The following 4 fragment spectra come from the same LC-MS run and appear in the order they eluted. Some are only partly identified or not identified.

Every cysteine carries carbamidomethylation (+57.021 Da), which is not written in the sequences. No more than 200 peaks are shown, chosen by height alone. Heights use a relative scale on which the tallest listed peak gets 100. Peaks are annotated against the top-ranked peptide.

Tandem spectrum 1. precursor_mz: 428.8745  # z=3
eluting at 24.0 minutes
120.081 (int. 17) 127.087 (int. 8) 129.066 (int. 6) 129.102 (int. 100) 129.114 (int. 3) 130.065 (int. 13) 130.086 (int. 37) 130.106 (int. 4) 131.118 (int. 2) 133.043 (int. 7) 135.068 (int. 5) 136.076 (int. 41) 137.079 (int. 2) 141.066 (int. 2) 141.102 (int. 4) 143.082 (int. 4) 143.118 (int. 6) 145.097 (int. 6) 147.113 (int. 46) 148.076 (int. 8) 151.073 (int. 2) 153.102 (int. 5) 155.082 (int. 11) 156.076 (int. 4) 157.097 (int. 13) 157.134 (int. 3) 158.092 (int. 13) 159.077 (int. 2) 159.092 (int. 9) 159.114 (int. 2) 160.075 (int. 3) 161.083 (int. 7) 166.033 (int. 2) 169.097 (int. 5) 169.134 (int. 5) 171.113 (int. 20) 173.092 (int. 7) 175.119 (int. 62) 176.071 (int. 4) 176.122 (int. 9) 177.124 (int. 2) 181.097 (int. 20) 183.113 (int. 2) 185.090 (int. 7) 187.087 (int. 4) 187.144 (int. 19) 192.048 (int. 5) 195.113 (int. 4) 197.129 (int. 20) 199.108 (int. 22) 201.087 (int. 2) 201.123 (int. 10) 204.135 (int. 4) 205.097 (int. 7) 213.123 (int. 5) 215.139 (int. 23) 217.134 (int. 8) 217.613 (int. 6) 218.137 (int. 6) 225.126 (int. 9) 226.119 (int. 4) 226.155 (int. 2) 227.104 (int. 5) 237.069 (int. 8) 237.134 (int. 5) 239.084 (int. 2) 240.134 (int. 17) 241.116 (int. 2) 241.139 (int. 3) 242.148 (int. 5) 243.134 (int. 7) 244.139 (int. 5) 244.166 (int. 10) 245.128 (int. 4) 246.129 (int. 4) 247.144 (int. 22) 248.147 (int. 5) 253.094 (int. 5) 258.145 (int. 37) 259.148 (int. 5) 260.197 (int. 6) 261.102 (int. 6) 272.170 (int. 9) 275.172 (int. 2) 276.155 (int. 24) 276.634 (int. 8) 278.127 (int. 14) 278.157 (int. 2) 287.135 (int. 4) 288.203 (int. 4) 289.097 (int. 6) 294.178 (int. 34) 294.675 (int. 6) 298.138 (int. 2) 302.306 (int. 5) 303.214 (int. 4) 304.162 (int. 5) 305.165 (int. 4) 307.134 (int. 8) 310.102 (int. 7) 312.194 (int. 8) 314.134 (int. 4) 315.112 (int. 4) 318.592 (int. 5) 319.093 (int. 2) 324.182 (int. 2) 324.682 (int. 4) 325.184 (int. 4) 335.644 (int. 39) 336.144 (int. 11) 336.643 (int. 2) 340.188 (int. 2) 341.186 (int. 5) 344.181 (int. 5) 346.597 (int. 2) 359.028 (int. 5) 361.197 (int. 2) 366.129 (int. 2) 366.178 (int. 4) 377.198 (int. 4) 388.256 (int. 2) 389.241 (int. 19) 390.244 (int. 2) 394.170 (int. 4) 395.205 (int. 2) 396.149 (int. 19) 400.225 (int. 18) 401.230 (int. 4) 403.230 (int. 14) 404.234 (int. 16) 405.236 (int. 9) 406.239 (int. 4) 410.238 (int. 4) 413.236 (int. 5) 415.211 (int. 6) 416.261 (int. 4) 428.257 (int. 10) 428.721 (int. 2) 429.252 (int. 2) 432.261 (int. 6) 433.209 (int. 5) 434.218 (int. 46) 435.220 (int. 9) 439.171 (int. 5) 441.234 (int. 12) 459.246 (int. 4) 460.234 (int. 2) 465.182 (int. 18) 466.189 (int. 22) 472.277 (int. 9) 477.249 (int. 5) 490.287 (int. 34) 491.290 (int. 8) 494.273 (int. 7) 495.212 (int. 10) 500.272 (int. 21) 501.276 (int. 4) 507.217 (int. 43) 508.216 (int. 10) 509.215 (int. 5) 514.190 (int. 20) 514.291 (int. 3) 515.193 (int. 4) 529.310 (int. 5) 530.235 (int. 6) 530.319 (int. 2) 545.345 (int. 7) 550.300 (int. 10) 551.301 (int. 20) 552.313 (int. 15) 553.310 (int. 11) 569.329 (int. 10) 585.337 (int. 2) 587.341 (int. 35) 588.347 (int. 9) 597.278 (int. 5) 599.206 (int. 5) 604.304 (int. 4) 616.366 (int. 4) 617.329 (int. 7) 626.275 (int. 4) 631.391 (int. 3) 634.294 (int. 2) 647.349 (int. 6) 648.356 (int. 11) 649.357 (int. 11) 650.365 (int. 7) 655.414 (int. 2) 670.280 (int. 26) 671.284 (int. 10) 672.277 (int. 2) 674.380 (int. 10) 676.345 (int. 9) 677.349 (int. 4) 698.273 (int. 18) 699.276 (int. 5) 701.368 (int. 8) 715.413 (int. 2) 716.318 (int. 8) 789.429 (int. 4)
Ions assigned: no ion series assigned
First choice: none found

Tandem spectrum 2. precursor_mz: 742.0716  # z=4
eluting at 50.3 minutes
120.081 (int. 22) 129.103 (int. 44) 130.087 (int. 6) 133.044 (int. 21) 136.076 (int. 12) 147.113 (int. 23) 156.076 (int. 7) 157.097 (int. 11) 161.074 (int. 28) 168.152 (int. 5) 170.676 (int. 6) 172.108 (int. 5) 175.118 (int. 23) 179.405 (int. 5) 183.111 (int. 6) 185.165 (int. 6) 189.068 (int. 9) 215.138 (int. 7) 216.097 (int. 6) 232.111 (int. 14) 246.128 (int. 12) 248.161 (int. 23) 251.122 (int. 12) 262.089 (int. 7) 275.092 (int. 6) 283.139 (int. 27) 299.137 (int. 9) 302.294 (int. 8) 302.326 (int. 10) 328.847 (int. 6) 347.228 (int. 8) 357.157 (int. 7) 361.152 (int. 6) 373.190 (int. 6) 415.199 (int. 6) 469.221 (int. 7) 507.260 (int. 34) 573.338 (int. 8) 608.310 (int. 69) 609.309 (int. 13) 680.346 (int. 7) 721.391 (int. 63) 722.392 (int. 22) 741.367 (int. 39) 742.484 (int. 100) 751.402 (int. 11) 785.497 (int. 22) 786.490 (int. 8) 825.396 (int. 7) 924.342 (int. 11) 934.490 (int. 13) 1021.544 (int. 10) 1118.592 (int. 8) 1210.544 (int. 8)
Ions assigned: no ion series assigned
First choice: none found

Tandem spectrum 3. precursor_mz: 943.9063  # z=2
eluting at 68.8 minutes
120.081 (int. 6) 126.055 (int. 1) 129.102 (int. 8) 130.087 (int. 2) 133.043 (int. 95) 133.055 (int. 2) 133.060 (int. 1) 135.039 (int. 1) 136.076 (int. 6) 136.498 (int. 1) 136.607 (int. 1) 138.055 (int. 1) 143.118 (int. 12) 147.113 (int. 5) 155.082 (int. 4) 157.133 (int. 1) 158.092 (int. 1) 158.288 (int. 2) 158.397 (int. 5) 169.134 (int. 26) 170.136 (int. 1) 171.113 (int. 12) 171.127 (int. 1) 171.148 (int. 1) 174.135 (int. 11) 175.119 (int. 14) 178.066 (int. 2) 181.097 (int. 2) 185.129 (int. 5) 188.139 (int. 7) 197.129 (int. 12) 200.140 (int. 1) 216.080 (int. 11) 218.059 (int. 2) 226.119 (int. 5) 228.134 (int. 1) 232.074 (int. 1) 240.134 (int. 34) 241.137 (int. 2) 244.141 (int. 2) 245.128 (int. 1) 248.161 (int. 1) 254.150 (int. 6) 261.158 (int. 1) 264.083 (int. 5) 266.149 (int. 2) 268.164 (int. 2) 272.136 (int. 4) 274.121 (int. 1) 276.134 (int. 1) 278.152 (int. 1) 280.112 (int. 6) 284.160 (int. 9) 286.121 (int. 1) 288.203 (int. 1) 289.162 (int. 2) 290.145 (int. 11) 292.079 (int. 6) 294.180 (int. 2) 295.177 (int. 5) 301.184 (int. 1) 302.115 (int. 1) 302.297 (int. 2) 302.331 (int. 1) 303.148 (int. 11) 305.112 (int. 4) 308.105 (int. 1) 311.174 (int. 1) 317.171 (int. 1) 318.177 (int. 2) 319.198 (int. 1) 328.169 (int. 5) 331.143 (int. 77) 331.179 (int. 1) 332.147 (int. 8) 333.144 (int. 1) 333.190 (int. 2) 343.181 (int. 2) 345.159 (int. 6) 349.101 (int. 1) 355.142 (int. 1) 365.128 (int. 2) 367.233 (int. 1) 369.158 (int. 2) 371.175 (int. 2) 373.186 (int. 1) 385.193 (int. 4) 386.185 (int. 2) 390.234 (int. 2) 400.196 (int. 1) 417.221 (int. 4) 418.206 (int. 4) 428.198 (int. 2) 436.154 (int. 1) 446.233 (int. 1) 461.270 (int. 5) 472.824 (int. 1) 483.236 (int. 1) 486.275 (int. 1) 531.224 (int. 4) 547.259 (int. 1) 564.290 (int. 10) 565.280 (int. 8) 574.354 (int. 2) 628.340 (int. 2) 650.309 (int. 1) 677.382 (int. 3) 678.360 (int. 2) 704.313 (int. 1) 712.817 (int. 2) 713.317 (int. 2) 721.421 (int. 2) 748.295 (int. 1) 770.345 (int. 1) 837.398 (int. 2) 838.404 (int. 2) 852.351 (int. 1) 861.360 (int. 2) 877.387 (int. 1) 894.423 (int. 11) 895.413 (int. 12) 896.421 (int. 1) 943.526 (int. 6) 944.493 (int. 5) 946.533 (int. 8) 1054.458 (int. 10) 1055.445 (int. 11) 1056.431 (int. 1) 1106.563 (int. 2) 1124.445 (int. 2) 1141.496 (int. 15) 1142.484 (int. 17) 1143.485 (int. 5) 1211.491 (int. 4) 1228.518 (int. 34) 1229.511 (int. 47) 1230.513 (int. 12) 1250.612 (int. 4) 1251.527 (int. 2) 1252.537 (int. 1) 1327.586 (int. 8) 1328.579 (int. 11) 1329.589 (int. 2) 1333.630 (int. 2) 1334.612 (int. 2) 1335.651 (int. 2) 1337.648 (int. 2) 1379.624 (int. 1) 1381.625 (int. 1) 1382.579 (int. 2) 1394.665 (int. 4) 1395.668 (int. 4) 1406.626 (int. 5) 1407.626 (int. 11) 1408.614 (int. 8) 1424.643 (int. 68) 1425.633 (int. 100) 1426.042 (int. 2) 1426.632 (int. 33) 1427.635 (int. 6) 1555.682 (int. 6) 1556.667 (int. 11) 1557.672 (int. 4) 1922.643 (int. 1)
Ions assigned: 175.119 y1 | 290.145 y2 | 418.206 y3 | 565.280 y4 | 678.360 y5 | 838.404 y6 | 895.413 y7 | 1055.445 y8 | 1142.484 y9 | 1229.511 y10 | 1328.579 y11 | 1425.633 y12 | 713.317 y12 2+ | 1556.667 y13 | 171.113 b2 | 331.143 b3 | 158.092 y1-NH3 | 272.136 y2-H2O | 400.196 y3-H2O | 547.259 y4-H2O | 877.387 y7-H2O | 1124.445 y9-H2O | 1211.491 y10-H2O | 1407.626 y12-H2O | 704.313 y12-H2O 2+ | 143.118 a2 | 303.148 a3 | 169.134 int(PV-CO) | 197.129 int(PV) | 218.059 int(CG) | 264.083 int(CM-CO) | 266.149 int(PVS-H2O) | 274.121 int(LC) | 276.134 int(FQ) | 284.160 int(PVS) | 292.079 int(CM) | 328.169 int(MPV) | 531.224 int(PVSSC) | 120.081 F immonium | 133.043 C(cam) immonium | 170.136 int(PV-CO) iso1 | 332.147 b3 iso1 | 896.421 y7 iso1 | 1143.485 y9 iso1 | 1230.513 y10 iso1 | 1329.589 y11 iso1 | 1426.632 y12 iso1 | 1427.635 y12 iso2 | 1557.672 y13 iso1
First choice: GLCMPVSSCGCIFQDR (very high)
Residues whose order the peaks leave open: G1-L2

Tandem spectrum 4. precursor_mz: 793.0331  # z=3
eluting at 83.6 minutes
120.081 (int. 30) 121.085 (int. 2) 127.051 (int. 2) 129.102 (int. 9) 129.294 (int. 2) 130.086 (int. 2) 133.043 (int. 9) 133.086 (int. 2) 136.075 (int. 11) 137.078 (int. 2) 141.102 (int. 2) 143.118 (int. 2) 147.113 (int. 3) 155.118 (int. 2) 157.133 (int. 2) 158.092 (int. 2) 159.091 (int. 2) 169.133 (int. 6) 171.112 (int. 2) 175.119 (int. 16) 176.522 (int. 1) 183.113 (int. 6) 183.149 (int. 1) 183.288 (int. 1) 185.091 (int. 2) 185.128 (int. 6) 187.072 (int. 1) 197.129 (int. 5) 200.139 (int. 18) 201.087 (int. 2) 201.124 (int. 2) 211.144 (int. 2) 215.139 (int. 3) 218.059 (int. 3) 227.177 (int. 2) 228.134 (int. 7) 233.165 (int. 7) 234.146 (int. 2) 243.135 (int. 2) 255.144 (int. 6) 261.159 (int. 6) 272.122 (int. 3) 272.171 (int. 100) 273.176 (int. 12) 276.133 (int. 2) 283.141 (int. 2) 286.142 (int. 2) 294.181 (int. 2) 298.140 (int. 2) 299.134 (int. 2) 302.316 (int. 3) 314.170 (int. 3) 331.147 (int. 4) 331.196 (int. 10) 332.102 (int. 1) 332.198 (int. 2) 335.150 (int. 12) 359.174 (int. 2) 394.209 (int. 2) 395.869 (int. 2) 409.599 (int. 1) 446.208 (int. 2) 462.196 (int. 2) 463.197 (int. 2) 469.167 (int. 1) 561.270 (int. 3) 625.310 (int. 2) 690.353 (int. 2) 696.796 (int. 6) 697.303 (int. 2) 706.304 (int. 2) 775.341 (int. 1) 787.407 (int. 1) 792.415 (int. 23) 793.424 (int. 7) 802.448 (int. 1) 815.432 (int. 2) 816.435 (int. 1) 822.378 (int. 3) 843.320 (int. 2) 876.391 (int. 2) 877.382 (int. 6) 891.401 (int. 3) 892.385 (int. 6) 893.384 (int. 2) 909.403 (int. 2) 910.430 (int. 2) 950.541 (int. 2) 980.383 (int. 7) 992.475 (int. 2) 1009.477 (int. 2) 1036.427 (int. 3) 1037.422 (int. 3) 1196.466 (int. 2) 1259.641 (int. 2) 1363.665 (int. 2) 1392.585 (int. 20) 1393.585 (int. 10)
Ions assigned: 175.119 y1 | 335.150 y2 | 980.383 y7 | 1196.466 y9 | 1392.585 y11 | 696.796 y11 2+ | 228.134 b2 | 359.174 b3 | 158.092 y1-NH3 | 200.139 a2 | 272.122 int(AEA) | 314.170 int(EAL) | 133.043 C(cam) immonium | 136.075 Y immonium | 137.078 Y immonium iso1 | 697.303 y11 2+ iso1 | 1393.585 y11 iso1
First choice: NLMAEALEIPVTDHTYEDCR (high)
Residues whose order the peaks leave open: N1-L2, A4-I9, P10-V11, T12-D13, H14-D18

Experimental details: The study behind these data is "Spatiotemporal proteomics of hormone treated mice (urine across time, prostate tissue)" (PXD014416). Sample species: Mus musculus. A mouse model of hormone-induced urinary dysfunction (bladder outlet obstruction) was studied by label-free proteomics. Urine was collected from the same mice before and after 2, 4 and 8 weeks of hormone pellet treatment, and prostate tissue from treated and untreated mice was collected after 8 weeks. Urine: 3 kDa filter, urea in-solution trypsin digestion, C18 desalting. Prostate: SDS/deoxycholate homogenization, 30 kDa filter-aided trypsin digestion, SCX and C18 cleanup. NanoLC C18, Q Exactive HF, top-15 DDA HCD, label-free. Proteolysis was carried out with trypsin. Precursors were fragmented using HCD.